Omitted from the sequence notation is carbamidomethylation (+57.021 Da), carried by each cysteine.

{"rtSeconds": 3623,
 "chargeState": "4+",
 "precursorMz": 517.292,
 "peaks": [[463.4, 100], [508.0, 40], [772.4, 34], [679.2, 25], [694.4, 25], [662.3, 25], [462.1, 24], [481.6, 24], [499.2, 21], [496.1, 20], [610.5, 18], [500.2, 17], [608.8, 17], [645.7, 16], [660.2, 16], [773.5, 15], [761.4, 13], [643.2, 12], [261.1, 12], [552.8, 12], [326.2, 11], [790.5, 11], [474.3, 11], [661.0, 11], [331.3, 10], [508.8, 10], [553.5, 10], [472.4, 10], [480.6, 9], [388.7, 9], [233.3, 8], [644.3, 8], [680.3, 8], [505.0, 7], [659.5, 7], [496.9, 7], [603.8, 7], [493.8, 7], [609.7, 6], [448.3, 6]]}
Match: LEGHELPADLPPHLIPPSK[+6.0201] - very likely, 90%
Bonds covered: 4 of 18; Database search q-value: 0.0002; Taxon: Mus musculus; Residues whose order the peaks leave open: L1-L6, L10-K19
Assigned peaks: 388.7 b7 2+ | 463.4 y13 3+ | 481.6 b9 2+ | 552.8 y10 2+ | 610.5 y11 2+ | 679.2 b6 | 680.3 b6 13C | 694.4 y13 2+

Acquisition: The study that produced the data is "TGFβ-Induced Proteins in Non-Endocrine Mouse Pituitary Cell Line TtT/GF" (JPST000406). Material from Mus musculus was analysed. TtT/GF cells SILAC-labelled (light Arg/Lys vs 13C6 Arg/Lys); vehicle (light) mixed with TGFβ or SB431542 (heavy) samples; proteins fractionated into about 24 fractions; LC-MS/MS on LTQ Orbitrap. Experimental condition: strain: TtT/GF; material: cultured cells; silac mix: vehicle (light) and SB431542 TGFβ receptor I inhibitor (heavy); fraction: fraction 8. Digestion of the proteins employed trypsin. These spectra were measured on LTQ Orbitrap. Fragment tolerance: 0.5 m/z.